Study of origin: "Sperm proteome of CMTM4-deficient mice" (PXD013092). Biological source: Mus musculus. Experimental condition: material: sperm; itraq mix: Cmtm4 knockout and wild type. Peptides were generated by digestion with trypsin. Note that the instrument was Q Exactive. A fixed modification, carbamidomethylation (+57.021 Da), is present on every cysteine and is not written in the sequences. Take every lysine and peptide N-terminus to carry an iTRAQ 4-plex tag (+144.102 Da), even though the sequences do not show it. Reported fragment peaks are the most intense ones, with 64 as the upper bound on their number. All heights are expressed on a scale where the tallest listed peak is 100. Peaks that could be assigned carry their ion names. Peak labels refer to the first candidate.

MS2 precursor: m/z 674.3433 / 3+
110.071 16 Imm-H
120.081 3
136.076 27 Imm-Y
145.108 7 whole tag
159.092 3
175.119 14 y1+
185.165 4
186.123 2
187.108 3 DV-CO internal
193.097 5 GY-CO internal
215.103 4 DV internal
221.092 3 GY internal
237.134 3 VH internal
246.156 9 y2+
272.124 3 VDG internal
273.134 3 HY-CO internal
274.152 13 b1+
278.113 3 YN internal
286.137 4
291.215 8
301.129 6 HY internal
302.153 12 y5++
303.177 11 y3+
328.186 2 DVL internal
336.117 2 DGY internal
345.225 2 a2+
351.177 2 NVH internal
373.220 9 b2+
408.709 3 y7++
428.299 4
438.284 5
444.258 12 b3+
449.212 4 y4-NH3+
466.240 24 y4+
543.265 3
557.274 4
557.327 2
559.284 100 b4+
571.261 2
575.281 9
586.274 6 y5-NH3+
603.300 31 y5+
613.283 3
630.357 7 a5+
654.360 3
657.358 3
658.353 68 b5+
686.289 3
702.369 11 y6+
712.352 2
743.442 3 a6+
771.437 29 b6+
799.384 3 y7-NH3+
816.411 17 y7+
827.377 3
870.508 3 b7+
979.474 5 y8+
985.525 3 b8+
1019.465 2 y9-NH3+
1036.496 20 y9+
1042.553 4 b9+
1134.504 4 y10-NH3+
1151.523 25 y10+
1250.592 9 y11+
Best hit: EVADVLVDGYNVHYGAR
Match probability: 99%
Formula: C87[13C]3H137N24[15N]O28
Calculated mass: 2020.0136 Da
Error: -2.7 ppm
Matched intensity: 89%
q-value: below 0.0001
Protein match: Mitochondrial disaggregase (Clpb, Q60649)
Protein positions: 574-590
Protein's organism: Mus musculus
Order taken from the database: none